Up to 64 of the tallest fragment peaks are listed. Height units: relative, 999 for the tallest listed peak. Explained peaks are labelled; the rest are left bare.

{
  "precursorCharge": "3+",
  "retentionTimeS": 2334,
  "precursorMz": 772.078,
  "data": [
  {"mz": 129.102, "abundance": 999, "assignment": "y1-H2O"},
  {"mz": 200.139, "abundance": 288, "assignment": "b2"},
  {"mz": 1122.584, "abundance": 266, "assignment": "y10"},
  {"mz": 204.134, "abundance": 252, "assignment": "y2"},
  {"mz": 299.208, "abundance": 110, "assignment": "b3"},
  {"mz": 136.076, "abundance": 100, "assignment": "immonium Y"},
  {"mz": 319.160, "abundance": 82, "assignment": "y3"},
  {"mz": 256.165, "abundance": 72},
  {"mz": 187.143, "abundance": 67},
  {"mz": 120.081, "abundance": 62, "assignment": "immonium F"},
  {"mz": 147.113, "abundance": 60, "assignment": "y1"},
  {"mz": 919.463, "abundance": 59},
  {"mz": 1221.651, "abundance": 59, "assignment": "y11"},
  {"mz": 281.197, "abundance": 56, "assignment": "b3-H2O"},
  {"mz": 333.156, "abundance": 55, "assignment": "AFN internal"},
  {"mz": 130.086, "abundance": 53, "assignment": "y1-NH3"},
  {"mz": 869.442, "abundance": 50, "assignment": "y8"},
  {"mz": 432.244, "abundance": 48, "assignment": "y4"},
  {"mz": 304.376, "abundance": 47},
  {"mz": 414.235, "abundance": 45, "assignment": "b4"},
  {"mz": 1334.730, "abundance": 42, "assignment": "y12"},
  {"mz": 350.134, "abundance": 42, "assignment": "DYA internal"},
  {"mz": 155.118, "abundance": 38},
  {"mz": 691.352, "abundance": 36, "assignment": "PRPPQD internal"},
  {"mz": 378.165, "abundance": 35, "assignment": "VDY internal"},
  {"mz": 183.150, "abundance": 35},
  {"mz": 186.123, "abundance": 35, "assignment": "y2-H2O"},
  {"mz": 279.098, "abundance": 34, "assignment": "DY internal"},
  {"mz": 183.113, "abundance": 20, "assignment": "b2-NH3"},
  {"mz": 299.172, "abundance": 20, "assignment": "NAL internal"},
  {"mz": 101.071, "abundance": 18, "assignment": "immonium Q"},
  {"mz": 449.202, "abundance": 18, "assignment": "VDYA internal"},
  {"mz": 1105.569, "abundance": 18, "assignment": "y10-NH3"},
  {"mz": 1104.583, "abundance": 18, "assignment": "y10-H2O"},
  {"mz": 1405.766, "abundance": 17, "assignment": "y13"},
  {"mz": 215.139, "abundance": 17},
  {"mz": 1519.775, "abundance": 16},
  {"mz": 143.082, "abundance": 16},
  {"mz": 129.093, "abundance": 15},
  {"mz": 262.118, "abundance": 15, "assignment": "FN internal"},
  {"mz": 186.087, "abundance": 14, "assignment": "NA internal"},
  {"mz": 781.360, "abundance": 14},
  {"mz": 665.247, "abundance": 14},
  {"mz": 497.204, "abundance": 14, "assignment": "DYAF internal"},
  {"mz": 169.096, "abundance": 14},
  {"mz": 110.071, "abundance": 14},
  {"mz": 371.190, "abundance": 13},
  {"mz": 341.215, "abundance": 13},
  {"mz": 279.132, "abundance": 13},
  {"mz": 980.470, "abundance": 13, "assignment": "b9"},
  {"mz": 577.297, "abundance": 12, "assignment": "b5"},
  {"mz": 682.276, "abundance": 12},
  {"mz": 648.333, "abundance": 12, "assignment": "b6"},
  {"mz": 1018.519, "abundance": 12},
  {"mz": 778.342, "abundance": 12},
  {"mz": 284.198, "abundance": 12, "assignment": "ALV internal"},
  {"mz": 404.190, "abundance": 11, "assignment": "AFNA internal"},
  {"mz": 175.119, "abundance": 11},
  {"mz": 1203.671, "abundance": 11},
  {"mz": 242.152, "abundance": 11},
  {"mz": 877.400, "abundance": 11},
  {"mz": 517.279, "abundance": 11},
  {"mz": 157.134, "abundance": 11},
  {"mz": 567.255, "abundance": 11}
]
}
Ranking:
#1 AKVDYAFNALVPRPPQDIDGK [99%]
PTMs: none
Monoisotopic mass: 2313.2117 Da
Explained intensity: 84%
Protein: ATPTG10-like domain-containing protein (PCOR1329_LOCUS69107, A0ABN9WNQ5)
Location: 68-88

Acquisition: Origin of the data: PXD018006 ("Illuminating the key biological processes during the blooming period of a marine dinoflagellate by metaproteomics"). The biological source of the sample is Prorocentrum donghaiense. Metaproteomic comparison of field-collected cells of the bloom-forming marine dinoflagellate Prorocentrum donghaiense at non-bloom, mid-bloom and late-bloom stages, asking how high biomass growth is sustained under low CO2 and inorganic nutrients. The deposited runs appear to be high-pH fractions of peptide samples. The sample: material: cells (field phytoplankton); setting: coastal sea, dinoflagellate bloom area; extract: tryptic peptides, high-pH reversed-phase fraction. Proteolysis was carried out with trypsin. Run on Q Exactive HF, fragmented with HCD.